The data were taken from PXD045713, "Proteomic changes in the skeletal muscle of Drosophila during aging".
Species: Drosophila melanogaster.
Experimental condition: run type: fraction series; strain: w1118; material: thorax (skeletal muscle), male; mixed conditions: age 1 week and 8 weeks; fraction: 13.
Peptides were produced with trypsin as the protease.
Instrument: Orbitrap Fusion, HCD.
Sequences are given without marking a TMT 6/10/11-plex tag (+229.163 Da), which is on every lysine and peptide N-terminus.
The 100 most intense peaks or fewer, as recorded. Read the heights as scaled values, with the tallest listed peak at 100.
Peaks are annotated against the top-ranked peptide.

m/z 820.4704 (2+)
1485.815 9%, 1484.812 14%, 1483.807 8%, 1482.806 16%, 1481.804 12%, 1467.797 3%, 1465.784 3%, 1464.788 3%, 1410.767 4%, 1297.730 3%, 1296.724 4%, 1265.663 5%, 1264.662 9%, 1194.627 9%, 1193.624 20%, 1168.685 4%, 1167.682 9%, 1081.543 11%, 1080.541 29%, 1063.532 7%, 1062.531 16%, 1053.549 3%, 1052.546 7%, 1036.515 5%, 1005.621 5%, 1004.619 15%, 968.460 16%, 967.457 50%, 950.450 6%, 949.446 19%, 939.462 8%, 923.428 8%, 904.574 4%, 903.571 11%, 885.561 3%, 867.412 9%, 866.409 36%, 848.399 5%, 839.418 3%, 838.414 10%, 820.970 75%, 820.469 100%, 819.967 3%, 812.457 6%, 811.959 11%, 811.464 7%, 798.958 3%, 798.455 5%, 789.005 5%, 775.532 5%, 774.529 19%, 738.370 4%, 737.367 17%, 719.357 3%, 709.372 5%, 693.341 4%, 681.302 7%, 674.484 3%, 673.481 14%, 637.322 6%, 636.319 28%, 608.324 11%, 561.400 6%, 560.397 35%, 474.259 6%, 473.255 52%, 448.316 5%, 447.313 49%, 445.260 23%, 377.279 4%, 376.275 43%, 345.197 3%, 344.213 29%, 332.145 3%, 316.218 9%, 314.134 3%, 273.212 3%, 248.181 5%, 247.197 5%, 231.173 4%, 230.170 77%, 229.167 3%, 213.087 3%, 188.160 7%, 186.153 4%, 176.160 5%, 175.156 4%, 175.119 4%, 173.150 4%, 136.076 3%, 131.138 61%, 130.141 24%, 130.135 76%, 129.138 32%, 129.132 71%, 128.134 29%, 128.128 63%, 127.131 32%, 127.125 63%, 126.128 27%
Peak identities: 126.13 is tag reporter; 127.13 is tag reporter; 127.13 is tag reporter; 128.13 is tag reporter; 128.13 is tag reporter; 129.13 is tag reporter; 129.14 is tag reporter; 130.14 is tag reporter; 130.14 is tag reporter; 131.14 is tag reporter; 136.08 is imm Y; 230.17 is tag ion; 231.17 is tag ion M+1; 314.13 is int TET-18; 316.22 is a1; 332.15 is int TET; 344.21 is b1; 376.28 is y1; 377.28 is y1 M+1; 445.26 is a2; 447.31 is y2; 448.32 is y2 M+1; 473.26 is b2; 474.26 is b2 M+1; 560.40 is y3; 561.40 is y3 M+1; 608.32 is a3; 636.32 is b3; 637.32 is b3 M+1; 673.48 is y4; 674.48 is y4 M+1; 709.37 is a4; 719.36 is b4-18; 737.37 is b4; 738.37 is b4 M+1; 774.53 is y5; 775.53 is y5 M+1; 811.46 is p-18(2+); 811.96 is p-17(2+); 812.46 is p-17(2+) M+1; 820.47 is p(2+); 820.97 is p(2+) M+1; 838.41 is a5; 839.42 is a5 M+1; 848.40 is b5-18; 866.41 is b5; 867.41 is b5 M+1; 885.56 is y6-18; 903.57 is y6; 904.57 is y6 M+1; 939.46 is a6; 949.45 is b6-18; 950.45 is b6-18 M+1; 967.46 is b6; 968.46 is b6 M+1; 1004.62 is y7; 1005.62 is y7 M+1; 1052.55 is a7; 1053.55 is a7 M+1; 1062.53 is b7-18; 1063.53 is b7-18 M+1; 1080.54 is b7; 1081.54 is b7 M+1; 1167.68 is y8; 1168.69 is y8 M+1; 1193.62 is b8; 1194.63 is b8 M+1; 1264.66 is b9; 1265.66 is b9 M+1; 1296.72 is y9; 1297.73 is y9 M+1
Possible identities:
1. NEYTETIIAK 0.99
Modifications: only the fixed ones
Calculated monoisotopic mass: 1638.9234 Da
Precursor mass error: +1.7 ppm
Intensity explained: 90%
Bond coverage: 9 of 9
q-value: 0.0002
Residues the ladder does not order: none